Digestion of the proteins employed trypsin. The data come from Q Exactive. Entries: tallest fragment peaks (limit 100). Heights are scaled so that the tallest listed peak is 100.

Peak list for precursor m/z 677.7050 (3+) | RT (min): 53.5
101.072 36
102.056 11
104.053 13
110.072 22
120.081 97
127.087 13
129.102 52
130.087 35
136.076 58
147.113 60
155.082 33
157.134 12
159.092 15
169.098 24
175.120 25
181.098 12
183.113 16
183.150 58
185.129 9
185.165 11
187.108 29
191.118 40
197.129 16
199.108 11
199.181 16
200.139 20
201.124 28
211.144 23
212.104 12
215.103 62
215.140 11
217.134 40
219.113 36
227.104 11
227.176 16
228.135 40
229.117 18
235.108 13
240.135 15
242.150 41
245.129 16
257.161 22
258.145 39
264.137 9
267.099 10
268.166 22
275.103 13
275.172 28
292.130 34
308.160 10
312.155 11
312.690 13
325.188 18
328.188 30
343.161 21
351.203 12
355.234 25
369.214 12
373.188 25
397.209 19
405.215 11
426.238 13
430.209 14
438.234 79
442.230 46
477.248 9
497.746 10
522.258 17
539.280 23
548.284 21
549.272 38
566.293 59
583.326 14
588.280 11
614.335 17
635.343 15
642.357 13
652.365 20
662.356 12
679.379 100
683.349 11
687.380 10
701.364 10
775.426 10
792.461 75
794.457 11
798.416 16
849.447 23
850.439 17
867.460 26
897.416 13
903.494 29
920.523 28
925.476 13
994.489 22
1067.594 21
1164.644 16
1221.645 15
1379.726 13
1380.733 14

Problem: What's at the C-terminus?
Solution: Lysine, K.

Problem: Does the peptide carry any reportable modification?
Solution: Negative.

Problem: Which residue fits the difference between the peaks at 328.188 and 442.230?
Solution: The peaks are 114.042 apart, matching asparagine (N) with residue mass 114.043.

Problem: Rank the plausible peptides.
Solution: VDLNPIGTGPFQLLQYQK
Confidence in the match: 99%

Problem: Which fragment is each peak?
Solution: 679.379 [y5]; 120.081 [immonium F]; 438.234 [y3]; 792.461 [y6]; 215.103 [b2]; 147.113 [y1]; 566.293 [y4]; 136.076 [immonium Y]; 183.150 [internal PI-CO]; 129.102 [y1-H2O]; 442.230 [b4]; 242.150 [internal QL]; 228.135 [internal LN]; 217.134 [internal PF-CO]; 258.145 [y2-NH3]; 549.272 [y4-NH3]; 101.072 [immonium Q]; 130.087 [y1-NH3]; 292.130 [internal QY]; 155.082 [internal GP]; 328.188 [b3]; 903.494 [y7-NH3]; 187.108 [a2]; 201.124 [internal DL-CO]; 275.172 [y2]; 920.523 [y7]; 867.460 [b9]; 355.234 [internal QLL]; 373.188 [internal PFQ]; 211.144 [internal PI]; 539.280 [b5]; 849.447 [b9-H2O]; 268.166 [internal PIG]; 257.161 [y2-H2O]; 1067.594 [y8]; 343.161 [internal DLN]; 548.284 [y4-H2O]; 652.365 [b6]; 200.139 [internal LN-CO]; 229.117 [internal DL]; 325.188 [internal LNP]; 522.258 [b5-NH3]; 850.439 [b9-NH3]; 1164.644 [y9]; 199.181 [internal LL-CO]; 245.129 [internal PF]; 227.176 [internal LL]; 635.343 [b6-NH3]; 430.209 [internal GPFQ]; 1380.733 [y12 iso1]; 1379.726 [y12]; 426.238 [internal PIGTG]; 127.087 [internal GP-CO]; 662.356 [y5-NH3]; 212.104 [internal NP]; 369.214 [internal PIGT]; 405.215 [internal LQY]; 775.426 [y6-NH3]; 264.137 [internal QY-CO]

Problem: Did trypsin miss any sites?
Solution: Zero missed sites.

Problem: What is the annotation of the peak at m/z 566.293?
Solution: The identity of the m/z 566.293 peak is y4: the last 4 residues (QYQK), charge 1+.